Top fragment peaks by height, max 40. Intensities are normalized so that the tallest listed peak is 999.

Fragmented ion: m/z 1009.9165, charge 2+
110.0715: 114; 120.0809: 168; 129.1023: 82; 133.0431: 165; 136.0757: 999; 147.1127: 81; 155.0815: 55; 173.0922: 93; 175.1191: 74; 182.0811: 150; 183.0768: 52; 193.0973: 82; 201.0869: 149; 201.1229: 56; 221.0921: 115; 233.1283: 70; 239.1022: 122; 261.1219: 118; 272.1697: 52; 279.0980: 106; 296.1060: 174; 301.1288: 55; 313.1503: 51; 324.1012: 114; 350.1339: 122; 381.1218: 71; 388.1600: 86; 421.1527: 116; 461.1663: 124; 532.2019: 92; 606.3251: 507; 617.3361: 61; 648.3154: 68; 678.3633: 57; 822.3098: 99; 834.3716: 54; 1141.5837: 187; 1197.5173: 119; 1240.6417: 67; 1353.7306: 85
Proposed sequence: EAYDAFLSHYPYC(cam)YGY
ID confidence: 90%
Modified residues: carbamidomethylation on C13
Molecular formula: C96H119N19O28S
Theoretical neutral mass: 2017.8193 Da
Mass error: -0.4 ppm
Bonds covered: 4 of 15
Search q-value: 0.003
Neutral mass: 2017.818 Da
Peak assignments: 110.07 = Imm-H; 120.08 = Imm-F; 133.04 = Imm-C(cam); 136.08 = Imm-Y; 173.09 = a2; 182.08 = y1; 183.08 = b2-H2O; 201.09 = b2; 201.12 = internal LS; 221.09 = y2-H2O; 233.13 = internal YP-CO; 239.10 = y2; 261.12 = internal YP; 279.10 = internal YD; 296.11 = internal YC(cam)-CO; 301.13 = internal HY; 324.10 = internal YC(cam); 350.13 = internal AYD; 381.12 = internal C(cam)YG; 388.16 = internal SHY; 421.15 = internal PYC(cam); 461.17 = b4-H2O; 532.20 = b5-H2O; 822.31 = y6; 1197.52 = b10

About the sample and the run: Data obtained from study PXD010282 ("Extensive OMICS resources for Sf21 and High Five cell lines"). Species in the dataset: Spodoptera frugiperda and Trichoplusia ni. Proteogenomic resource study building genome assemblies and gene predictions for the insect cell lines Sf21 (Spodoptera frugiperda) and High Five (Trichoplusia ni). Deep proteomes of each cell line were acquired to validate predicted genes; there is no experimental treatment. Sample details: strain: Sf21; material: cells; extract: tryptic peptides, high pH reversed-phase prefractionated; method: MaxQuant Andromeda peak list, HCD FTMS. The peptides come from proteins digested with trypsin. Processing: isotope clusters collapsed and converted to charge 1; other peaks left as measured.